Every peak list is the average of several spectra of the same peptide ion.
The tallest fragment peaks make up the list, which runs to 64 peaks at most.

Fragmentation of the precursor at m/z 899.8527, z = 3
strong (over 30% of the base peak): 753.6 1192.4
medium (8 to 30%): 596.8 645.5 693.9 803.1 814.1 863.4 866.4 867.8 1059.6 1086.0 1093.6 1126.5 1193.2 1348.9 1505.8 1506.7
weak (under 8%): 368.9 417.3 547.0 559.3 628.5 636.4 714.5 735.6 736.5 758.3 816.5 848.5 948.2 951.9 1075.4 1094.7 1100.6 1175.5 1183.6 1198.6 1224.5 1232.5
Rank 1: EIDPSPNINIVPPLQLADIVLLVSK
Confidence: 90%
Other contenders: none
Mods: none; Backbone bonds with an ion: 10 of 24
Labelled peaks:
| m/z | ion |
|---|---|
| 559.3 | y5 |
| 596.8 | b11 2+ |
| 636.4 | b12-H2O 2+ |
| 645.5 | b12 2+ |
| 693.9 | b13 2+ |
| 753.6 | y14 2+ |
| 803.1 | y15 2+ |
| 814.1 | b15 2+ |
| 866.4 | b8 |
| 1075.4 | b10-H2O |
| 1093.6 | b10 |
| 1094.7 | b10 M+1 |
| 1126.5 | b21 2+ |
| 1175.5 | b11-NH3 |
| 1192.4 | b11 |
| 1198.6 | y11 |
| 1232.5 | b23 2+ |
| 1505.8 | y14 |
| 1506.7 | y14 M+1 |

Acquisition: Taxonomy: Schizosaccharomyces pombe. Tandem mass spectra were obtained by CID. Fragments were measured at unit resolution, so match them within 0.5 m/z.